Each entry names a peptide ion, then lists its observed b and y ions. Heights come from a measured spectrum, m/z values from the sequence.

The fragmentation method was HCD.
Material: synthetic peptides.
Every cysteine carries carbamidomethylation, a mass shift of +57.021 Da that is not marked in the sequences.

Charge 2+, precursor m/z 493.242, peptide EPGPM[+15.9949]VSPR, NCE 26
{175.119, 4} <y1+>
{227.103, 1} <b2+>
{272.172, 31} <y2+>
{303.157, 2} <y5++>
{351.684, 37} <y6++>
{359.204, 82} <y3+>
{380.195, 100} <y7++>
{428.721, 18} <y8++>
{458.272, 44} <y4+>
{605.308, 12} <y5+>
{702.360, 4} <y6+>
{759.382, 29} <y7+>

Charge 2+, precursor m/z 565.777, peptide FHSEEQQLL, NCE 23
{132.102, 12} <y1+>
{245.186, 27} <y2+>
{285.135, 4} <b2+>
{315.630, 1} <b5++>
{372.167, 1} <b3+>
{373.245, 3} <y3+>
{379.659, 17} <b6++>
{443.688, 67} <b7++>
{500.230, 33} <b8++>
{501.209, 3} <b4+>
{501.303, 1} <y4+>
{630.252, 10} <b5+>
{758.310, 22} <b6+>
{886.369, 100} <b7+>
{999.453, 18} <b8+>

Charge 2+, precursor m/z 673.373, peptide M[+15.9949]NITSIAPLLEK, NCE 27
{147.113, 8} <y1+>
{262.086, 49} <b2+>
{276.155, 7} <y2+>
{375.170, 61} <b3+>
{389.239, 5} <y3+>
{476.217, 9} <b4+>
{599.376, 26} <y5+>
{670.413, 23} <y6+>
{783.497, 15} <y7+>
{870.529, 34} <y8+>
{971.577, 100} <y9+>
{1084.661, 20} <y10+>
{1198.704, 4} <y11+>

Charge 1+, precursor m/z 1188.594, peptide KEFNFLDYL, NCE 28
{405.213, 14} <b3+>
{666.325, 27} <b5+>
{779.409, 62} <b6+>
{894.436, 100} <b7+>
{1057.499, 59} <b8+>

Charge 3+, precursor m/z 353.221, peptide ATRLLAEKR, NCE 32
{173.092, 10} <b2+>
{175.119, 100} <y1+>
{303.214, 75} <y2+>
{329.193, 59} <b3+>
{432.257, 43} <y3+>
{442.272, 29} <b8++>
{442.277, 29} <b4+>
{443.285, 24} <y7++>
{493.809, 47} <y8++>
{503.294, 62} <y4+>
{555.361, 25} <b5+>
{616.378, 9} <y5+>
{626.398, 12} <b6+>
{729.462, 10} <y6+>

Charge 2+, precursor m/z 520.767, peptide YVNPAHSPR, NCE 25
{175.119, 1} <y1+>
{248.635, 1} <y4++>
{263.139, 36} <b2+>
{272.172, 4} <y2+>
{284.154, 1} <y5++>
{332.680, 18} <y6++>
{359.204, 11} <y3+>
{377.182, 32} <b3+>
{389.701, 100} <y7++>
{439.236, 14} <y8++>
{474.235, 1} <b4+>
{496.263, 12} <y4+>
{545.272, 3} <b5+>
{567.300, 5} <y5+>
{664.353, 77} <y6+>
{682.331, 6} <b6+>
{769.363, 2} <b7+>
{778.395, 48} <y7+>
{877.464, 1} <y8+>

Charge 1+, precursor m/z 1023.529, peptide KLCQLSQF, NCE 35
{166.086, 5} <y1+>
{242.186, 24} <b2+>
{294.145, 28} <y2+>
{381.177, 17} <y3+>
{494.261, 12} <y4+>
{530.276, 56} <b4+>
{622.320, 13} <y5+>
{643.360, 100} <b5+>
{730.392, 63} <b6+>
{782.350, 15} <y6+>
{858.450, 61} <b7+>

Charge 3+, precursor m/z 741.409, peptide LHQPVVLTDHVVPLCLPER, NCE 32
{175.119, 20} <y1+>
{251.150, 100} <b2+>
{379.209, 53} <b3+>
{401.214, 5} <y3+>
{570.812, 16} <b10++>
{610.334, 7} <y10++>
{620.346, 12} <b11++>
{674.329, 8} <y5+>
{824.448, 6} <y14++>
{884.466, 97} <y7+>
{922.509, 35} <y16++>
{983.534, 47} <y8+>
{986.538, 9} <y17++>
{1003.557, 9} <b9+>
{1082.603, 14} <y9+>
{1219.662, 13} <y10+>
{1334.688, 5} <y11+>

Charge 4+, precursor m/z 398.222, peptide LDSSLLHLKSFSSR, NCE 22
{175.119, 1} <y1+>
{229.118, 17} <b2+>
{262.151, 1} <y2+>
{321.179, 3} <y8+++>
{349.183, 8} <y3+>
{356.193, 4} <y6++>
{396.568, 6} <y10+++>
{412.735, 5} <y7++>
{425.579, 15} <y11+++>
{454.589, 84} <y12+++>
{481.264, 34} <y8++>
{492.932, 100} <y13+++>
{496.251, 5} <y4+>
{516.266, 1} <b5+>
{537.806, 31} <y9++>
{547.814, 10} <b10++>
{583.283, 12} <y5+>
{594.348, 30} <y10++>
{637.864, 52} <y11++>
{681.380, 6} <y12++>
{711.378, 3} <y6+>
{824.462, 2} <y7+>

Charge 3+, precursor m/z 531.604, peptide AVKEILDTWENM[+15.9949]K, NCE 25
{147.113, 5} <y1+>
{171.113, 16} <b2+>
{271.171, 1} <b5++>
{294.148, 7} <y2+>
{299.208, 2} <b3+>
{327.713, 3} <b6++>
{362.160, 29} <y5++>
{385.226, 12} <b7++>
{408.191, 33} <y3+>
{412.684, 26} <y6++>
{428.250, 9} <b4+>
{435.750, 13} <b8++>
{470.197, 1} <y7++>
{528.790, 2} <b9++>
{537.234, 100} <y4+>
{541.334, 46} <b5+>
{654.419, 21} <b6+>
{711.850, 28} <y11++>
{723.313, 63} <y5+>
{761.385, 5} <y12++>
{769.445, 32} <b7+>
{824.361, 25} <y6+>
{870.493, 33} <b8+>
{939.388, 23} <y7+>
{1056.572, 4} <b9+>

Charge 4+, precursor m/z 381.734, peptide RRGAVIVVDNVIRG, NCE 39
{157.108, 7} <b2++>
{221.138, 14} <b4++>
{232.140, 47} <y2+>
{270.672, 48} <b5++>
{313.210, 83} <b2+>
{327.214, 100} <b6++>
{345.224, 84} <y3+>
{376.748, 49} <b7++>
{426.282, 8} <b8++>
{444.293, 11} <y4+>
{483.796, 33} <b9++>
{540.336, 23} <b5+>
{542.330, 17} <y10++>
{558.336, 17} <y5+>
{653.421, 28} <b6+>
{673.363, 7} <y6+>

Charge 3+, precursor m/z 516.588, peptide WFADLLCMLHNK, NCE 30
{147.113, 6} <y1+>
{199.611, 1} <y3++>
{256.153, 2} <y4++>
{261.156, 26} <y2+>
{321.673, 2} <y5++>
{398.215, 43} <y3+>
{401.689, 23} <y6++>
{405.192, 3} <b3+>
{458.231, 18} <y7++>
{514.773, 21} <y8++>
{520.219, 5} <b4+>
{572.286, 25} <y9++>
{607.805, 49} <y10++>
{633.303, 8} <b5+>
{642.339, 43} <y5+>
{681.339, 44} <y11++>
{746.387, 3} <b6+>
{802.370, 100} <y6+>
{915.454, 39} <y7+>
{1028.538, 9} <y8+>
{1143.565, 11} <y9+>
{1214.602, 3} <y10+>